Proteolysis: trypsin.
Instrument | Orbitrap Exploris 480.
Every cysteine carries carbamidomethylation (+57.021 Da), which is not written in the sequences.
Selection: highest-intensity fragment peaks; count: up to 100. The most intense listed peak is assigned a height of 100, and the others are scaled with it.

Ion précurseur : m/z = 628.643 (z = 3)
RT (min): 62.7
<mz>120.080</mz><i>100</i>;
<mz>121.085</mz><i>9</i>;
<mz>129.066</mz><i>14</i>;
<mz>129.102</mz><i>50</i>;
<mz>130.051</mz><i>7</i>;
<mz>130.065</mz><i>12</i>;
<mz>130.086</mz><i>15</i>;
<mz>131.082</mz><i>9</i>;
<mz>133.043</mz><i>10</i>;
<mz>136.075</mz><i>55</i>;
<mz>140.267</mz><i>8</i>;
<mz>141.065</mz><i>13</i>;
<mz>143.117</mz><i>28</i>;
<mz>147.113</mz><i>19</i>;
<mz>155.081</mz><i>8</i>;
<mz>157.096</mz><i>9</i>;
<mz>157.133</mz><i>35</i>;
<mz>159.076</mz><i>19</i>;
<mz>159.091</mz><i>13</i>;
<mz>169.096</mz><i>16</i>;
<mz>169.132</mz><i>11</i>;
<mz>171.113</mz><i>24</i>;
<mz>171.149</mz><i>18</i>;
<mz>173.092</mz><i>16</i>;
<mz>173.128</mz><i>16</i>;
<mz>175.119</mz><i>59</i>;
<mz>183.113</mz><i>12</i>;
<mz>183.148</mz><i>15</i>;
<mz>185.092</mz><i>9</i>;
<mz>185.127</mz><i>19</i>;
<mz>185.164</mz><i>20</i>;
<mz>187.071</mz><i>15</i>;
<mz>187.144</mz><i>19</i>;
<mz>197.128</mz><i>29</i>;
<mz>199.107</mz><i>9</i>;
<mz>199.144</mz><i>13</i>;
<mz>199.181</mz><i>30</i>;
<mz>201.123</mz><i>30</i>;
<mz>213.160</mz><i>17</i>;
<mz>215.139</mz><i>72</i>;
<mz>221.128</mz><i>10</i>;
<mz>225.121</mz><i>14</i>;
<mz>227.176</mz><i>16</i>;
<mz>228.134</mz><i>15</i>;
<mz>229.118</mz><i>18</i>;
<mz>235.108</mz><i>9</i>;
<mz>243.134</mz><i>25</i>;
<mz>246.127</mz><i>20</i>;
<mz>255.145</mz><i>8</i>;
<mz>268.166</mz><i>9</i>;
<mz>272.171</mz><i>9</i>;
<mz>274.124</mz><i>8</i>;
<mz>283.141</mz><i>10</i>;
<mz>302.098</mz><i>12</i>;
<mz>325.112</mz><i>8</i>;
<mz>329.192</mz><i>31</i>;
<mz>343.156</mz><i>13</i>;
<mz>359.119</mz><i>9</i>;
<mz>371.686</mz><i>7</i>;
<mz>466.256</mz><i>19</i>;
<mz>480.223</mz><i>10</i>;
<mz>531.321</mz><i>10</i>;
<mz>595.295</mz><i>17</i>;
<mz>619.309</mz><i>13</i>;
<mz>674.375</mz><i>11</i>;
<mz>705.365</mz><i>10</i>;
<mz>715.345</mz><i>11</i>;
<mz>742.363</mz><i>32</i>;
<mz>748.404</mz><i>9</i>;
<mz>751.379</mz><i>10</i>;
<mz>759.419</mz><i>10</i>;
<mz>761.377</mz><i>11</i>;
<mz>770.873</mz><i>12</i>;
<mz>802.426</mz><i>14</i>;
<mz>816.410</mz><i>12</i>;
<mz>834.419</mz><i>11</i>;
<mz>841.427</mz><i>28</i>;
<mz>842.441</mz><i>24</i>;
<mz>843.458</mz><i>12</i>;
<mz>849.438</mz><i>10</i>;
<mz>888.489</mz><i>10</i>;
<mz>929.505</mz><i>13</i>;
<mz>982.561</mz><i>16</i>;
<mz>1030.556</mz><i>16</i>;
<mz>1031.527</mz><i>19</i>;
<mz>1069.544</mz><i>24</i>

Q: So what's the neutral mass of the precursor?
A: 1882.907 Da, the result of (m/z minus 1.00728) times 3.

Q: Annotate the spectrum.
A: 175.119 [y1]; 329.192 [y3]; 466.256 [y4]; 595.295 [y5]; 742.363 [y6]; 371.686 [y6++]; 841.427 [y7]; 1069.544 [y9]; 770.873 [y14++]; 243.134 [b2]; 225.121 [b2-H2O]; 215.139 [a2]; 302.098 [int. GED]; 359.119 [int. GGED]; 120.080 [imm F]; 121.085 [imm F M+1]

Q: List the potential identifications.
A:
* ELTGGEDIDIVFEHPGR [0.98]

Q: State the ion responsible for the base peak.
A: mz=120.080; ion=imm F; description=the immonium ion of phenylalanine

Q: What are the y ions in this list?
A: y1, y3, y4, y5, y6, y7, y9 and y14.

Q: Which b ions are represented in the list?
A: b2.

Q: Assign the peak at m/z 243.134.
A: The ion b2 accounts for m/z 243.134: the first 2 residues (EL), charge 1+.